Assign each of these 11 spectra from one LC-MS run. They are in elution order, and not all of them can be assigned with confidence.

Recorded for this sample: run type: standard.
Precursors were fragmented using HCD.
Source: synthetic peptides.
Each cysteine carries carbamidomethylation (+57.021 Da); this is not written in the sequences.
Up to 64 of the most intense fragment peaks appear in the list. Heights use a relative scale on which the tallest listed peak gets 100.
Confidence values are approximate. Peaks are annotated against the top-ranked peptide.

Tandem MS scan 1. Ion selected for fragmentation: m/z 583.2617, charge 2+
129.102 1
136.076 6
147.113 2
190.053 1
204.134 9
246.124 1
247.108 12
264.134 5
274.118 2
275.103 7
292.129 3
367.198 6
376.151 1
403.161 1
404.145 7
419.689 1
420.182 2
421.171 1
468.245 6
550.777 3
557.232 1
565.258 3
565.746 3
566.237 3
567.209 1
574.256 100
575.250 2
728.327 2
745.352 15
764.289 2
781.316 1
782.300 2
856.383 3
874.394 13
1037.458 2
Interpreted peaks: y1 +K = 147.113, y2 +G = 204.134, y3 +Y = 367.198, y4 +T = 468.245, y6 +YN = 745.352, y7 +E = 874.394, y8 +Y = 1037.458, b2 +QY = 292.129, b3 +E = 421.171, y1-H2O = 129.102, y5-NH3 = 565.258, y6-NH3 = 728.327, y7-H2O = 856.383, b2-H2O = 274.118, b2-NH3 = 275.103, b3-H2O = 403.161, b3-NH3 = 404.145, b4-NH3 = 567.209, b6-H2O = 781.316, b6-NH3 = 782.300, a2 = 264.134, parent-H2O++ = 574.256, imm(Y) = 136.076
Match: QYEYNTYGK, very strong, 99%
Matched intensity: 86% | Order taken from the database: Y4-N5

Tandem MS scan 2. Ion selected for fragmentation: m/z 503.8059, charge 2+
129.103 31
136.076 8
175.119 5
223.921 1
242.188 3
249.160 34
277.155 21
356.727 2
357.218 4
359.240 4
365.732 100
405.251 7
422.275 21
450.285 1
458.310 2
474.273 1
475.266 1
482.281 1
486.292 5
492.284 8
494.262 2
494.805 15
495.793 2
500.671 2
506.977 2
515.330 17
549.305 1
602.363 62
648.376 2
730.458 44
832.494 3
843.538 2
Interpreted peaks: y1 +R = 175.119, y3 +AI = 359.240, y4 +V = 458.310, y5 +G = 515.330, y6 +S = 602.363, y7 +K = 730.458, y7++ = 365.732, y8 +L = 843.538, y8++ = 422.275, b2 +YL = 277.155, b3 +K = 405.251, b4 +S = 492.284, b5 +G = 549.305, b6 +V = 648.376, b8 +AI = 832.494, y7-H2O++ = 356.727, y7-NH3++ = 357.218, b4-H2O = 474.273, a2 = 249.160, parent-H2O++ = 494.805, int(LK) = 242.188, imm(Y) = 136.076
Match: YLKSGVAIR, very strong, 99%
Matched intensity: 88% | Order taken from the database: A7-I8

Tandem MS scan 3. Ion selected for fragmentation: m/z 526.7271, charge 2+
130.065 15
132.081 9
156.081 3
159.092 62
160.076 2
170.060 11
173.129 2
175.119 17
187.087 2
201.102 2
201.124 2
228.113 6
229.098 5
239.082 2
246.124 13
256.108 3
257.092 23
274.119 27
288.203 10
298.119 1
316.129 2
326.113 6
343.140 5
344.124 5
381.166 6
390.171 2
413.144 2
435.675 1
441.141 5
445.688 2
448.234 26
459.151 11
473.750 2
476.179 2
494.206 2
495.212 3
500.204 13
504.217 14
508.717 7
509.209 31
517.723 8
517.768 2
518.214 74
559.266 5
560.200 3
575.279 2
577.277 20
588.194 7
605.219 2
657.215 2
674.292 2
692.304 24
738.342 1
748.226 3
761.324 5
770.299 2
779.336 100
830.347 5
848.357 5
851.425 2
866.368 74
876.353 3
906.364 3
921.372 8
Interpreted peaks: y1 +R = 175.119, y2 +L = 288.203, y3 +C = 448.234, y4 +E = 577.277, y5 +D = 692.304, y6 +S = 779.336, y6++ = 390.171, y7 +S = 866.368, b2 +WS = 274.119, b4 +SD = 476.179, b5 +E = 605.219, y4-H2O = 559.266, y5-H2O = 674.292, y6-H2O = 761.324, y6-H2O++ = 381.166, y7-H2O = 848.357, b2-H2O = 256.108, b3-H2O = 343.140, a2 = 246.124, parent-H2O++ = 517.723, parent-NH3++ = 518.214, imm(W) = 159.092
Match: WSSDECLR, very strong, 99%
Matched intensity: 68% | Order taken from the database: none

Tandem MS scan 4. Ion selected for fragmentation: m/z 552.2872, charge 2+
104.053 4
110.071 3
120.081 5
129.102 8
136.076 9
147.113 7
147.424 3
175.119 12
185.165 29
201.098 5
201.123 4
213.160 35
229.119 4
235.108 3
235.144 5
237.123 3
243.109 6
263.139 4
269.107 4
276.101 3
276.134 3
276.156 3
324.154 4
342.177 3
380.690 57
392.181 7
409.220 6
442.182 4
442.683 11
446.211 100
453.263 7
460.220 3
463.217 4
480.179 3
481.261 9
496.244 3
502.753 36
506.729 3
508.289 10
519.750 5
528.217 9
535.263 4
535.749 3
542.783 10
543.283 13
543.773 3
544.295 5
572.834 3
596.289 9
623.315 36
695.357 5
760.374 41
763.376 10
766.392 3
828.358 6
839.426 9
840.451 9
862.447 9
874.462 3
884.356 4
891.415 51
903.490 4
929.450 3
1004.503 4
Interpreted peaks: y1 +R = 175.119, y3 +AY = 409.220, y4 +V = 508.289, y5 +D = 623.315, y6 +H = 760.374, y6++ = 380.690, y7 +M = 891.415, y7++ = 446.211, y8 +L = 1004.503, y8++ = 502.753, b2 +VL = 213.160, b4 +MH = 481.261, b5 +D = 596.289, b6 +V = 695.357, b7 +A = 766.392, b8 +Y = 929.450, a2 = 185.165, a4 = 453.263, parent-H2O++ = 543.283, parent-NH3++ = 543.773, int(AY) = 235.108, int(MH) = 269.107, imm(M) = 104.053, imm(H) = 110.071, imm(Y) = 136.076
Match: VLMHDVAYR, very strong, 99%
Matched intensity: 71% | Order taken from the database: none

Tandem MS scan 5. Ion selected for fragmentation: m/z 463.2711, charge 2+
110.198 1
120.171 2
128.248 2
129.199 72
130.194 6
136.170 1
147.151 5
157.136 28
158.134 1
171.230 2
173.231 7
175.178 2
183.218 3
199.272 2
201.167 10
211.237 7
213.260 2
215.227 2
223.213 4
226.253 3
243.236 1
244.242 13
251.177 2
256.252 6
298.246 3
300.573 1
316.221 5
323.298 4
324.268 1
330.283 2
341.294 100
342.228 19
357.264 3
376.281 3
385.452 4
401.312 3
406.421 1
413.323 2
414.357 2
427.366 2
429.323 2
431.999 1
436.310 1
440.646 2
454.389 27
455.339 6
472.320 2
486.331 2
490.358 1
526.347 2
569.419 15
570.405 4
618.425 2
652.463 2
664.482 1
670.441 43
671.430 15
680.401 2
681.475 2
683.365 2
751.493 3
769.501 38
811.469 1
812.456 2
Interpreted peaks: nothing assigned
Match: GVVTDIPPK, weak, 60%; else another sequence or form, weak, 40%

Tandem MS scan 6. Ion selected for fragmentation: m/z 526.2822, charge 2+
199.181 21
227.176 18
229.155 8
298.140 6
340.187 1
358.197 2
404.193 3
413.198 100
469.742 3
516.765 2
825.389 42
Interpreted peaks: y6 = 825.389, y6++ = 413.198, y7++ +L = 469.742, b2 +LL = 227.176, y6-H2O++ = 404.193, a2 = 199.181, int(LPE) = 340.187
Match: LLPEEHWK, strong, 90%
Matched intensity: 91% | Order taken from the database: P3-K8

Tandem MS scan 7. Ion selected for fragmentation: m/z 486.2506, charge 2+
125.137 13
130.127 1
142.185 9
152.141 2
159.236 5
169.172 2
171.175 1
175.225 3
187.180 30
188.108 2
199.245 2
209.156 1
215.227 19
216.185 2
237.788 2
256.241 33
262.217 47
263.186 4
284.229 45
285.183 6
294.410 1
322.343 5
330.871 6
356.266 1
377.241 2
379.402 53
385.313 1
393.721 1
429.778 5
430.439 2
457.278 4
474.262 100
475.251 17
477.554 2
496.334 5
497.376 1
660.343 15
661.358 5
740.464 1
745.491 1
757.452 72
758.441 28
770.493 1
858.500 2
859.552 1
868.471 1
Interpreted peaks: nothing assigned
Match: ITPWPDSR, weak, 60%; else another sequence or form, weak, 40%

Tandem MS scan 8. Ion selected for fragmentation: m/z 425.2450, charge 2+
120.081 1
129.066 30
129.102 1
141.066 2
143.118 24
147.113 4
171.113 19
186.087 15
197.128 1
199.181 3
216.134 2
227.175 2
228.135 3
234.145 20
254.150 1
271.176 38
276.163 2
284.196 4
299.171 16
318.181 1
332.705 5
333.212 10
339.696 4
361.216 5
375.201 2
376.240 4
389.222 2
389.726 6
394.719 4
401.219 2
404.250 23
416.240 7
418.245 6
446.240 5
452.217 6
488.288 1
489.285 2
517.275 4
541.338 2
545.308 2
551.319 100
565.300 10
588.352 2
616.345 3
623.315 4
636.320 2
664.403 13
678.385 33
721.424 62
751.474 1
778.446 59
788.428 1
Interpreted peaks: y1 +K = 147.113, y2 +S = 234.145, y3 +V = 333.212, y4 +A = 404.250, y5 +F = 551.319, y5++ = 276.163, y6 +L = 664.403, y6++ = 332.705, y7 +G = 721.424, y7++ = 361.216, y8 +G = 778.446, y8++ = 389.726, b2 +AG = 129.066, b3 +G = 186.087, b4 +L = 299.171, b5 +F = 446.240, b6 +A = 517.275, b7 +V = 616.345, y1-H2O = 129.102, y2-H2O = 216.134, a4 = 271.176, a5 = 418.245, a6 = 489.285, a7 = 588.352, parent-H2O++ = 416.240, int(GL-CO) = 143.118, int(GL) = 171.113, int(GGL) = 228.135, int(GLF) = 318.181, int(GGLF) = 375.201, imm(F) = 120.081
Match: AGGLFAVSK, very strong, 99%
Matched intensity: 84% | Order taken from the database: none

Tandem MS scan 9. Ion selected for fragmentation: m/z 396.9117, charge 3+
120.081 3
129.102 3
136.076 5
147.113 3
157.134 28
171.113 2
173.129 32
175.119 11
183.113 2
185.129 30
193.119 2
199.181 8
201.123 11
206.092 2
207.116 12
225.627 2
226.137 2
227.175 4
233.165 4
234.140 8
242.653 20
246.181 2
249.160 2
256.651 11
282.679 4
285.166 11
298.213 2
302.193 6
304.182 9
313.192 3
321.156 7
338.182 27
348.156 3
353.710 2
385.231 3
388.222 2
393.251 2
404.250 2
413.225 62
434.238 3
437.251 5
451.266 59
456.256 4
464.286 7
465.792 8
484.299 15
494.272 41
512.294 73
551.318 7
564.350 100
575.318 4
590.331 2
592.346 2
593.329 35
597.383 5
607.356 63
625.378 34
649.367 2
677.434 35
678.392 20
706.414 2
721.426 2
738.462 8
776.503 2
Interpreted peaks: y1 +R = 175.119, y2 +Y = 338.182, y3 +L = 451.266, y3++ = 226.137, y4 +L = 564.350, y4++ = 282.679, y5 +L = 677.434, y6 +V = 776.503, y7+++ +Q = 302.193, b2 +RQ = 285.166, b3 +Q = 413.225, b3++ = 207.116, b4 +V = 512.294, b4++ = 256.651, b5 +L = 625.378, b5++ = 313.192, b6 +L = 738.462, y2-NH3 = 321.156, y3-NH3 = 434.238, a3 = 385.231, a4 = 484.299, a5 = 597.383, int(LL-CO) = 199.181, int(LL) = 227.175, imm(Y) = 136.076
Match: RQQVLLLYR, very strong, 99%
Matched intensity: 57% | Order taken from the database: R1-Q2

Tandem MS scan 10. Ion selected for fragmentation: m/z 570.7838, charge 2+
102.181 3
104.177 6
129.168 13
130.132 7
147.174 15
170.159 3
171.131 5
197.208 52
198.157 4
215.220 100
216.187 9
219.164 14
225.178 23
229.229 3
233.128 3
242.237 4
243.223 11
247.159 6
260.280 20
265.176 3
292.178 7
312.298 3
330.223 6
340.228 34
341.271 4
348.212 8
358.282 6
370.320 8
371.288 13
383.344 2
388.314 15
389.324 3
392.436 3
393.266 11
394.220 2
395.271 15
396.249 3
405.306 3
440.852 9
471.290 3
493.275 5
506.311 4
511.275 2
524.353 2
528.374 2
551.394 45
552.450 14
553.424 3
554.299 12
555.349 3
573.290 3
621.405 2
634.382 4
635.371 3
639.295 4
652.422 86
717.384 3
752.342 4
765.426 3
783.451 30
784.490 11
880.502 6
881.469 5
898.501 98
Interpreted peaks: nothing assigned
Match: EIDMTYQLK, weak, 60%; else another sequence or form, weak, 40%

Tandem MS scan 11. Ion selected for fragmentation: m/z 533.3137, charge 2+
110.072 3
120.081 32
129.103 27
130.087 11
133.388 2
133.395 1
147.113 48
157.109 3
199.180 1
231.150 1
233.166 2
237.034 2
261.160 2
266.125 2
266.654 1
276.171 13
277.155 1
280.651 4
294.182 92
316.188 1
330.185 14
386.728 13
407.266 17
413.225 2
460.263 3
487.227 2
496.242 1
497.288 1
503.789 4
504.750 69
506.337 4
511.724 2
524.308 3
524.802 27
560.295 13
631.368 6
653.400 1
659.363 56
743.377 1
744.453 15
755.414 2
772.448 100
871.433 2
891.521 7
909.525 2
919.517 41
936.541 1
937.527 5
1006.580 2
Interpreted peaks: y1 +K = 147.113, y2 +F = 294.182, y3 +I = 407.266, y4 +V = 506.337, y5 +F = 653.400, y8 +GQA = 909.525, b4 = 413.225, b5 +F = 560.295, b5++ = 280.651, b6 +V = 659.363, b6++ = 330.185, b7 +I = 772.448, b7++ = 386.728, b8 +F = 919.517, b8++ = 460.263, y1-H2O = 129.103, y1-NH3 = 130.087, y2-H2O = 276.171, y2-NH3 = 277.155, b7-NH3 = 755.414, a6 = 631.368, a7 = 744.453, a8 = 891.521, parent-H2O++ = 524.308, parent-NH3++ = 524.802, int(IF-CO) = 233.166, int(IF) = 261.160, imm(F) = 120.081
Match: RGQAFVIFK, very strong, 99%
Matched intensity: 84% | Order taken from the database: G2-A4